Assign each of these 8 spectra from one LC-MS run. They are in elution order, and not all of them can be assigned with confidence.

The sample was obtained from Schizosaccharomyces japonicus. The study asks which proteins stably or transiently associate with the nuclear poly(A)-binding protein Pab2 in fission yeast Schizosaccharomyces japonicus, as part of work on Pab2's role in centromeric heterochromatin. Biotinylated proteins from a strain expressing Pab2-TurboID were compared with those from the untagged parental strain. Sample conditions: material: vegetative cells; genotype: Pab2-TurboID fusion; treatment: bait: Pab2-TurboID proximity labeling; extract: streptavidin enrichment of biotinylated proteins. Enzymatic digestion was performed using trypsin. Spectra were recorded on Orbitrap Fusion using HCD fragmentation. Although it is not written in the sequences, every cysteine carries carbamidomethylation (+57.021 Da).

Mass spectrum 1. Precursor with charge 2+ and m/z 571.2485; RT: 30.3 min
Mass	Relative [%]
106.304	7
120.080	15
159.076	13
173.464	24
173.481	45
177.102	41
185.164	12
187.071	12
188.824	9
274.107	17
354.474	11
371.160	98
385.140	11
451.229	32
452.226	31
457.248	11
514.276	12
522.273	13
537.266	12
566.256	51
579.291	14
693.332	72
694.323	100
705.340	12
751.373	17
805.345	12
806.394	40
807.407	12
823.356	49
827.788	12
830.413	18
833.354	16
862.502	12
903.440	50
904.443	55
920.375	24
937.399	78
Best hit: GFNEQDFER
P(correct): 0.99
Modified residues: none | Bond coverage: 4 of 8
Fragment annotation:
mz,ion
451.229,y_3
566.256,y_4
823.356,y_6
937.399,y_7
805.345,y_6-18
920.375,y_7-17
177.102,a_2
120.080,imm F

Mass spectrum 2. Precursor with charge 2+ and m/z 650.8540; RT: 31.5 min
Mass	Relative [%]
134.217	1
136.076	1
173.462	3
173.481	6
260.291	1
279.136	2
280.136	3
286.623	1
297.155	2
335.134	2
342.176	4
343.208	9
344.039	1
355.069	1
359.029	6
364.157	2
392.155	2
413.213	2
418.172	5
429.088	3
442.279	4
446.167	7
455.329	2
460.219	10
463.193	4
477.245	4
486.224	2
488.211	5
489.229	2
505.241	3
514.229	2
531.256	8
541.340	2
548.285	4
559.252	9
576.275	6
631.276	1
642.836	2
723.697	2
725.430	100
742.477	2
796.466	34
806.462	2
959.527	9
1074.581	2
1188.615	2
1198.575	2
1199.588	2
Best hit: LGGNYAPSVVPAR
P(correct): 0.99
Modified residues: none | Bond coverage: 6 of 12
Fragment annotation:
mz,ion
343.208,y_3
442.279,y_4
541.340,y_5
725.430,y_7
796.466,y_8
959.527,y_9
342.176,b_4
505.241,b_5
576.275,b_6
488.211,b_5-17
559.252,b_6-17
477.245,a_5
548.285,a_6
335.134,internal-GNY
392.155,internal-GGNY
136.076,imm Y

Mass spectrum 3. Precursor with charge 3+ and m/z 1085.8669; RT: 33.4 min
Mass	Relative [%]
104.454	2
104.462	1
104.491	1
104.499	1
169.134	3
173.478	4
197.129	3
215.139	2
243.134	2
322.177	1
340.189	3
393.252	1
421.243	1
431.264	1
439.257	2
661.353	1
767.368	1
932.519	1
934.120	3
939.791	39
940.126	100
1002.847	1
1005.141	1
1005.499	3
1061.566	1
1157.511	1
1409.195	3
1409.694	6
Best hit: EIPVPPAASSQAASSSDKPASTDEATVTEGVQK
P(correct): 0.60
Close rivals: anything else [0.40]
Fragment annotation:
mz,ion
431.264,y_4
661.353,y_6
932.519,y_9
1061.566,y_10
1409.195,y_29^2
243.134,b_2
340.189,b_3
439.257,b_4
322.177,b_3-18
421.243,b_4-18
215.139,a_2
1409.694,y_29^2 13C

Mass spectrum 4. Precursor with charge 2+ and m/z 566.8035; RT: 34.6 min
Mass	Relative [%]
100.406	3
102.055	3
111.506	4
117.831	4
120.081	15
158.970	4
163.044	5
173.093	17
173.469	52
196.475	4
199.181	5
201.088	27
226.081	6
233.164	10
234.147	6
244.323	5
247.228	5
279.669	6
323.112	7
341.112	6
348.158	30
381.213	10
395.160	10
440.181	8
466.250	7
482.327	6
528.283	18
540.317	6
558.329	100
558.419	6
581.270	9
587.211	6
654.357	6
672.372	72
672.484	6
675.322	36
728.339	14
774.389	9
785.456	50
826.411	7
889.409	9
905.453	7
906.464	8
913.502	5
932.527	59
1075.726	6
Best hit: AEFLNPGGSIK
P(correct): 0.90
Modified residues: none | Bond coverage: 4 of 10
Fragment annotation:
mz,ion
558.329,y_6
279.669,y_6^2
672.372,y_7
785.456,y_8
932.527,y_9
201.088,b_2
348.158,b_3
540.317,y_6-18
654.357,y_7-18
173.093,a_2
102.055,imm E
120.081,imm F

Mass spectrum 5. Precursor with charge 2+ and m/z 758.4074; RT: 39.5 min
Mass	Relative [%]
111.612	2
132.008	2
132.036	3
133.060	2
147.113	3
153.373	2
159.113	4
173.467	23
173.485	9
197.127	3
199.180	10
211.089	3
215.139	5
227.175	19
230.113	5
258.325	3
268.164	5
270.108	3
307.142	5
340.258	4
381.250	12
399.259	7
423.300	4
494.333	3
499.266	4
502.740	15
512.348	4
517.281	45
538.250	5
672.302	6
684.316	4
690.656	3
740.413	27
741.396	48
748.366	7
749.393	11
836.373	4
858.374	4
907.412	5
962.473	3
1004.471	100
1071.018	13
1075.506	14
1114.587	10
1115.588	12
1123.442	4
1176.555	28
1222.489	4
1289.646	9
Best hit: ILLTAPACTEIGEK
P(correct): 0.99
Modified residues: only the fixed ones | Bond coverage: 7 of 13
Fragment annotation:
mz,ion
147.113,y_1
836.373,y_7
907.412,y_8
1004.471,y_9
502.740,y_9^2
1075.506,y_10
538.250,y_10^2
1176.555,y_11
1289.646,y_12
227.175,b_2
340.258,b_3
512.348,b_5
423.300,b_4-18
494.333,b_5-18
199.180,a_2
749.393,parent-18^2
197.127,internal-LT-18
215.139,internal-LT
399.259,internal-LLTA
672.302,internal-PACTEI

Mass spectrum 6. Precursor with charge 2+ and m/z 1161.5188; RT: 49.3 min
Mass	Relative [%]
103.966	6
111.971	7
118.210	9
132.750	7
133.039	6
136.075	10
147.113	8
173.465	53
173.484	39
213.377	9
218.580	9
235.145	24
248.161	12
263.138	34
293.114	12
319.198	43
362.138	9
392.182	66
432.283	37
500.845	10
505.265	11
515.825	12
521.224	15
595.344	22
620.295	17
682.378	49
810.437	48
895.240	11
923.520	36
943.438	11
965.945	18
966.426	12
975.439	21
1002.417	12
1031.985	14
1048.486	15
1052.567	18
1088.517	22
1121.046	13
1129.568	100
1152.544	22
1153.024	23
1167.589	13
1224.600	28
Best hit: VYELDTM[+15.9949]DDGDEIQSYLATK
P(correct): 0.99
Modified residues: oxidation on M7 | Bond coverage: 15 of 19
Fragment annotation:
mz,ion
147.113,y_1
248.161,y_2
319.198,y_3
432.283,y_4
595.344,y_5
682.378,y_6
810.437,y_7
923.520,y_8
1052.567,y_9
1167.589,y_10
1224.600,y_11
263.138,b_2
392.182,b_3
505.265,b_4
620.295,b_5
235.145,a_2
293.114,internal-YE
521.224,internal-YELD
136.075,imm Y

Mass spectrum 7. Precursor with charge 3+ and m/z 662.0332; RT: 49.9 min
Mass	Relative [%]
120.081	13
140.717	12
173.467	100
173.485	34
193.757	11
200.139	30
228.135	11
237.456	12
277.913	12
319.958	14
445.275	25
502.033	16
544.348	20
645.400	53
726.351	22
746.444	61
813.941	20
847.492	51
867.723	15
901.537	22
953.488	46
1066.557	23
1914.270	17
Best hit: NLIFHNVDLATTTVGQLK
P(correct): 0.90
Modified residues: none | Bond coverage: 7 of 17
Fragment annotation:
mz,ion
445.275,y_4
544.348,y_5
645.400,y_6
746.444,y_7
847.492,y_8
228.135,b_2
953.488,b_8
200.139,a_2
120.081,imm F

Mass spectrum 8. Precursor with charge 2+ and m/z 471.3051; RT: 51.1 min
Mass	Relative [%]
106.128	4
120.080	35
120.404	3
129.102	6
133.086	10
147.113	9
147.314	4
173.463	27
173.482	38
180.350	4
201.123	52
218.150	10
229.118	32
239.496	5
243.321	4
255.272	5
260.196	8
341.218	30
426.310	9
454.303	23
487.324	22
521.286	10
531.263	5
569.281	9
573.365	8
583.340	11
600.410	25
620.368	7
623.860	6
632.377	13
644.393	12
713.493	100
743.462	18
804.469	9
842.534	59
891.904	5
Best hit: VELINLLK
P(correct): 0.99
Modified residues: none | Bond coverage: 6 of 7
Fragment annotation:
mz,ion
147.113,y_1
260.196,y_2
487.324,y_4
600.410,y_5
713.493,y_6
842.534,y_7
229.118,b_2
129.102,y_1-18
201.123,a_2
341.218,internal-LIN
454.303,internal-LINL